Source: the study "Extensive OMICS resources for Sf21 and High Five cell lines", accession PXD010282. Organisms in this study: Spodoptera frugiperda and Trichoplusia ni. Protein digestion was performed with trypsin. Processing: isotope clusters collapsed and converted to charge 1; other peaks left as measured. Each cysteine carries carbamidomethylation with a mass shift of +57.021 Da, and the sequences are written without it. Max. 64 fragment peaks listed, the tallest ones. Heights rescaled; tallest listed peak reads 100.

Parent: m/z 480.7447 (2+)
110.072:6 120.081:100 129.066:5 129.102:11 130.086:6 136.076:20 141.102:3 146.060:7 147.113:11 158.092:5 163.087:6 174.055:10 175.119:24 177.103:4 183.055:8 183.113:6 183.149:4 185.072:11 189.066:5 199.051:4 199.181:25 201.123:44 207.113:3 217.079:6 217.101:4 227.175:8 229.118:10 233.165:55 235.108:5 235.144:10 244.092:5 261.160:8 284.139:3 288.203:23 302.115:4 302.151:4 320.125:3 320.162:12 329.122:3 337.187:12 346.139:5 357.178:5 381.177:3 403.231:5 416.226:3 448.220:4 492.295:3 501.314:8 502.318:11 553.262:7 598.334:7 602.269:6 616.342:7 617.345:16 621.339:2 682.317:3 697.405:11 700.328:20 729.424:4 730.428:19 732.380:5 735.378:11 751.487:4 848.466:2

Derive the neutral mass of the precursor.
With 1.00728 as the proton mass, (m/z − 1.00728) × 2 = 959.475 Da.

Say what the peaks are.
120.081 immonium F; 233.165 a2; 700.328 y5; 337.187 y2; 320.162 y2-NH3; 129.102 y1-H2O; 147.113 y1; 261.160 b2; 553.262 y4; 130.086 y1-NH3; 448.220 y3-H2O; 682.317 y5-H2O

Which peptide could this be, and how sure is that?
FIFSEW[+3.9949]K - fairly high

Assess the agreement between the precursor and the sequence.
By calculation the m/z is 480.7449, which means an error of -0.4 ppm.